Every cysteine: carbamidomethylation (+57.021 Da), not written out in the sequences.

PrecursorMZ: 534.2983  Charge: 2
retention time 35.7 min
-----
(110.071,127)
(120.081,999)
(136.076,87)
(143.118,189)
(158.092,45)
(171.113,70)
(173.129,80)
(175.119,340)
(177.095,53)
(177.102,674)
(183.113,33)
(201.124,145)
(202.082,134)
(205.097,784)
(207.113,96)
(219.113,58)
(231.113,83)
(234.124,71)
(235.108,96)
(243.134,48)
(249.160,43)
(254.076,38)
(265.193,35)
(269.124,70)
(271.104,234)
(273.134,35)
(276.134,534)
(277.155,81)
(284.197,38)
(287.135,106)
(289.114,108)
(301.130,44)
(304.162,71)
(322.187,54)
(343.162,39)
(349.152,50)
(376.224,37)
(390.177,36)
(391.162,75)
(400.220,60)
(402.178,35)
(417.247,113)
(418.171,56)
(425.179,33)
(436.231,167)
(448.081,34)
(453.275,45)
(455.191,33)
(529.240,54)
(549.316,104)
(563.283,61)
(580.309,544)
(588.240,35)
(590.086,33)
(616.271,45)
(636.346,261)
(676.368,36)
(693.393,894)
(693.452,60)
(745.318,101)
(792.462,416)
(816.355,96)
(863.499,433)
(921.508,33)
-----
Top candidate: GFAVLYLER (confident)
Formula: C51H78N12O13
Theoretical neutral mass: 1066.5811 Da
Intensity explained: 70%
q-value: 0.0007
Order not fixed by the main ion series: G1-F2
Identified fragments:
immonium F 120.08
immonium Y 136.08
int. AV-CO 143.12
y1-NH3 158.09
int. AV 171.11
y1 175.12
a2 177.10
b2 205.10
int. FA 219.11
int. LE 243.13
int. LY-CO 249.16
b3 276.13
int. LY 277.16
int. AVL 284.20
y2-NH3 287.14
y2 304.16
int. VLY 376.22
y3-NH3 400.22
y3 417.25
y4-NH3 563.28
y4 580.31
y5-NH3 676.37
y5 693.39
y6 792.46
y7 863.50

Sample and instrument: The enzyme used for digestion was trypsin. Analysis was carried out on Q Exactive.